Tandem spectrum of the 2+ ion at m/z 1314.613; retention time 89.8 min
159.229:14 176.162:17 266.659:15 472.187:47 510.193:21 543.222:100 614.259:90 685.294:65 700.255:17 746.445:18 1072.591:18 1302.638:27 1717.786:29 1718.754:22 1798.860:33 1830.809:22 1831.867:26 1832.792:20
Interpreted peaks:
  1302.638 y12
  1717.786 y16
  472.187 b4
  543.222 b5 +A
  614.259 b6 +A
  685.294 b7 +A
Proposed peptides:
#1 C(cam)SLQ(-nh3)AAAILDANDAHQTETSSSQVK (0.40)

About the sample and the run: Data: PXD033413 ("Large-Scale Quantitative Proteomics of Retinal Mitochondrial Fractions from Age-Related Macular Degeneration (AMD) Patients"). Taxon: Homo sapiens. Recorded for this sample: material: retinal pigment epithelium, organelle-enriched fraction; clinical group: early AMD (Minnesota Grading System stage 2). Enzyme: trypsin. MS instrument: Orbitrap Fusion Lumos.